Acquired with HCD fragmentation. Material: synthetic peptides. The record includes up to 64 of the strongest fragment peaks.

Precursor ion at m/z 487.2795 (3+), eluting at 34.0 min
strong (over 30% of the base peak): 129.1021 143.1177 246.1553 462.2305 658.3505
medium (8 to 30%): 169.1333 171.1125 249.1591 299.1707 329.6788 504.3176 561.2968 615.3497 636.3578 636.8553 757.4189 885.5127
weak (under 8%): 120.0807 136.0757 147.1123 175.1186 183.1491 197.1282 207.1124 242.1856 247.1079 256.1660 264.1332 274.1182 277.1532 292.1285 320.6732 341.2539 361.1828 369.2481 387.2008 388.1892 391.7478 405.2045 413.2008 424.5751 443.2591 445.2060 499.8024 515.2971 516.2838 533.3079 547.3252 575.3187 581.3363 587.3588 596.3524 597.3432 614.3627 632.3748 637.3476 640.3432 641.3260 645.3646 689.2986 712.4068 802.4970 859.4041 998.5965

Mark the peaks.
y(6) at 658.3505, a(2) at 143.1177, y(2) at 246.1553, b(4) at 462.2305, y(7) at 757.4189, y(6)++ at 329.6788, y(8) at 885.5127, b(2) at 171.1125, y(5) at 561.2968, b(3) at 299.1707, y(11)-NH3++ at 636.8553, int. VP-CO at 169.1333, int. YIKV at 504.3176, y(11)-H2O++ at 636.3578, int. YI-CO at 249.1591, int. QY at 292.1285, int. QY-CO at 264.1332, int. IK at 242.1856, y(1) at 175.1186, b(9) at 998.5965, y(11)++ at 645.3646, y(3) at 361.1828, Imm-Y at 136.0757, int. VP at 197.1282, y(8)++ at 443.2591, b(5) at 575.3187, y(10)++ at 581.3363, int. IKV at 341.2539, int. PVTD at 413.2008, y(6)-H2O at 640.3432, int. YI at 277.1532, y(6)-NH3 at 641.3260, b(4)-NH3 at 445.2060, y(6)-H2O++ at 320.6732, a(5) at 547.3252, int. QYIK at 533.3079, b(9)++ at 499.8024

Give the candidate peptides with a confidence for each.
GIQYIKVPVTDAR 0.99